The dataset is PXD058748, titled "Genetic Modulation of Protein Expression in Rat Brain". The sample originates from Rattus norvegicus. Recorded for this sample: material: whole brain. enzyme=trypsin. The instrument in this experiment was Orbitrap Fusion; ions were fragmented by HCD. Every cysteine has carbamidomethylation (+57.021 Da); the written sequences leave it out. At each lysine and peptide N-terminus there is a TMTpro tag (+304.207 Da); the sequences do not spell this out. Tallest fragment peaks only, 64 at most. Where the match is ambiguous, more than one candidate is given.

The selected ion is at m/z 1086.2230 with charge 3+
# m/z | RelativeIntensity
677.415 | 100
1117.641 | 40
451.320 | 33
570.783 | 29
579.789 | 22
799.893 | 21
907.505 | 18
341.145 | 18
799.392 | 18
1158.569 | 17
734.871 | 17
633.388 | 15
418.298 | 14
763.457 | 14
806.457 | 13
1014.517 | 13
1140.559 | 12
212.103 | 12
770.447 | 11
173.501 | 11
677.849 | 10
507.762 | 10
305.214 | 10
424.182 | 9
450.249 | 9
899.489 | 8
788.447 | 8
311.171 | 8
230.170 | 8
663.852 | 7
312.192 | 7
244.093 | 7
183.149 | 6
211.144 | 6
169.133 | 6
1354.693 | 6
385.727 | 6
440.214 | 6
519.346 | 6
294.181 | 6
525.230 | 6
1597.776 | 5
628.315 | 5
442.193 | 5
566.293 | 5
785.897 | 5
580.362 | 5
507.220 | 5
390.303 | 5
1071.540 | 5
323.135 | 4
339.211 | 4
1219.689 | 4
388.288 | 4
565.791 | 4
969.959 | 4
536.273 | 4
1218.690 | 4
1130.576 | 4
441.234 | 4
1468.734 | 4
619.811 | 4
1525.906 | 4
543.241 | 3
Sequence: ITNHEDGSPVNEPNETTPLTEPEK (prob. 99%)
Theoretical neutral mass: 3255.6392 Da
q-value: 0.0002
Organism: Rattus norvegicus
Precursor neutral mass: 3255.647 Da
Residues the ladder does not order: P13-T16, P18-L19
Matched peaks: y1 +K 451.320 | y2 +E 580.362 | y3 +P 677.415 | y3++ 339.211 | y4 +E 806.457 | y5 +T 907.505 | y7 +PL 1117.641 | y8 +T 1218.690 | b1 +I 418.298 | b2 +T 519.346 | b3 +N 633.388 | b4 +H 770.447 | b4++ 385.727 | b5 +E 899.489 | b5++ 450.249 | b6 +D 1014.517 | b6++ 507.762 | b7 +G 1071.540 | b7++ 536.273 | b8 +S 1158.569 | b8++ 579.789 | b9++ +P 628.315 | b10 +V 1354.693 | b10++ 677.849 | b11 +N 1468.734 | b11++ 734.871 | b12 +E 1597.776 | b12++ 799.392 | y4-H2O 788.447 | b8-H2O 1140.559 | b8-H2O++ 570.783 | a1 390.303 | a8 1130.576 | int. PL-CO 183.149 | int. PL 211.144 | int. PN 212.103 | int. NE 244.093 | int. TPL-H2O 294.181 | int. PVN 311.171 | int. TPL 312.192 | int. NEP-H2O 323.135 | int. NEP 341.145 | int. PVNE 440.214 | int. PLTE 441.234 | int. PNET 442.193 | int. PNETT 543.241 | tag ion 305.214 | b12++ iso1 799.893 | y8 iso1 1219.689